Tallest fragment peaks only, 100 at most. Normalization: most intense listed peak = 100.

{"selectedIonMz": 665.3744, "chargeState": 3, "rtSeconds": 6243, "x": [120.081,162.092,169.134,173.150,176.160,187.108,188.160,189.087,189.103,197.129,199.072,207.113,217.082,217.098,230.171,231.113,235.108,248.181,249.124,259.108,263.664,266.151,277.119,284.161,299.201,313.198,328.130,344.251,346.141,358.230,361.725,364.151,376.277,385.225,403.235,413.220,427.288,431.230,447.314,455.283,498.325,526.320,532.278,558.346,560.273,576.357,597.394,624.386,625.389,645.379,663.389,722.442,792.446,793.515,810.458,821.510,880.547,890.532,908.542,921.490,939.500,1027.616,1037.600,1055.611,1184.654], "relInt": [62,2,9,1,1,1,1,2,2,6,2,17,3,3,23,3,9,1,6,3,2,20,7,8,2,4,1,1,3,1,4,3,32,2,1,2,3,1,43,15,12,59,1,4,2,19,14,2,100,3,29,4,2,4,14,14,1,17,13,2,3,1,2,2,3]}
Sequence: (tmt)-PQAVPVSFEFSEAK(tmt), probability 99%
Modifications: a TMT 6/10/11-plex tag on the N-terminus and a TMT 6/10/11-plex tag on K14 | Chemical formula: C87[13C]8H146N18[15N]2O26 | Theoretical neutral mass: 1993.0926 Da | Error: +4.4 ppm | Backbone bonds with an ion: 12 of 13 | Source protein: Microtubule-associated protein 1B (Map1b, P14873) | Position in protein: 1351-1364 | Organism: Mus musculus | Neutral mass: 1993.101 Da | Order not fixed by the main ion series: P1-Q2
Labelled peaks:
- 120.081: imm. F
- 169.134: int VP-CO
- 187.108: int VS
- 189.087: int SE-CO
- 197.129: int VP
- 199.072: int SE-H2O
- 207.113: int SF-CO
- 217.082: int SE
- 217.098: int SF-H2O
- 230.171: cleaved tag
- 235.108: int SF
- 249.124: int FE-CO
- 259.108: int FE-H2O
- 266.151: int PVS-H2O
- 277.119: int FE
- 284.161: int PVS
- 346.141: int SFE-H2O
- 364.151: int SFE
- 376.277: y1
- 427.288: a2
- 431.230: int PVSF
- 447.314: y2
- 455.283: b2
- 498.325: a3
- 526.320: b3
- 558.346: y3-H2O
- 560.273: int PVSFE
- 576.357: y3
- 597.394: a4
- 625.389: b4
- 645.379: y4-H2O
- 663.389: y4
- 722.442: b5
- 792.446: y5-H2O
- 793.515: a6
- 810.458: y5
- 821.510: b6
- 880.547: a7
- 890.532: b7-H2O
- 908.542: b7
- 921.490: y6-H2O
- 939.500: y6
- 1027.616: a8
- 1037.600: b8-H2O
- 1055.611: b8
- 1184.654: b9

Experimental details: Taxon: Mus musculus. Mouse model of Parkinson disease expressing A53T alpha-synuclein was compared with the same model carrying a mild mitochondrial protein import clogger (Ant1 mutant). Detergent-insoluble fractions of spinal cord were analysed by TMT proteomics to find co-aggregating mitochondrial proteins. Conditions of this sample: material: spinal cord, Triton X-100 insoluble fraction; extract: 0.5% Triton X-100 insoluble fraction. Digestion: trypsin. Measurements were performed with Orbitrap Fusion Lumos as the instrument.